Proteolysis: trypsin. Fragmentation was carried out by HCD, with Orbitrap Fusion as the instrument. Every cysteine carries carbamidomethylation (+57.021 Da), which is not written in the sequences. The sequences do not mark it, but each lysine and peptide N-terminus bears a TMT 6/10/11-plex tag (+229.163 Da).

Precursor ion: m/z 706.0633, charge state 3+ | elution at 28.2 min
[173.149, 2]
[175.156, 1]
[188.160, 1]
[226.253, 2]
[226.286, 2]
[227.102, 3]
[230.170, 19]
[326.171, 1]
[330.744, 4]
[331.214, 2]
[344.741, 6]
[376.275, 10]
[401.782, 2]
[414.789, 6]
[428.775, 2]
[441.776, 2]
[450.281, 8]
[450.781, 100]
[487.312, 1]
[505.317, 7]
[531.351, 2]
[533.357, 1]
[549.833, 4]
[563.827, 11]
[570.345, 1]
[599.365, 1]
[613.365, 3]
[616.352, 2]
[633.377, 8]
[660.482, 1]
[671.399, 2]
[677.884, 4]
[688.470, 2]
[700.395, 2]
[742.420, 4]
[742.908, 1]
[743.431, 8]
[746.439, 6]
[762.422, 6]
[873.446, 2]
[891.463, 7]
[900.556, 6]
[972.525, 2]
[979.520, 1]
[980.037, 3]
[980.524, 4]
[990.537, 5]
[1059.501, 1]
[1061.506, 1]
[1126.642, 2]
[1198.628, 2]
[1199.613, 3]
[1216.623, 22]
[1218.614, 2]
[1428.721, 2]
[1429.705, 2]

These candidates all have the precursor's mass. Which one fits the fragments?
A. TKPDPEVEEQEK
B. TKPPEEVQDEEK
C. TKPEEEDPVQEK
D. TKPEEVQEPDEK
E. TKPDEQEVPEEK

Choice A, TKPDPEVEEQEK. Ion matches (b and y): 17 for A, 6 for B, 8 for C, 7 for D and 9 for E.

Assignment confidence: 99%
Annotated peaks: 376.275 y1; 505.317 y2; 633.377 y3; 762.422 y4; 891.463 y5; 990.537 y6; 1216.623 y8; 1428.721 y10; 331.214 b1; 688.470 b2; 344.741 b2²⁺; 900.556 b4; 450.781 b4²⁺; 1126.642 b6; 563.827 b6²⁺; 613.365 b7²⁺; 677.884 b8²⁺; 487.312 y2-H2O; 616.352 y3-NH3; 873.446 y5-H2O; 972.525 y6-H2O; 1198.628 y8-H2O; 1199.613 y8-NH3; 441.776 b4-H2O²⁺; 660.482 a2; 700.395 prec-NH3³⁺; 227.102 int. PE; 326.171 int. PEV; 570.345 int. KPD; 230.170 tag ion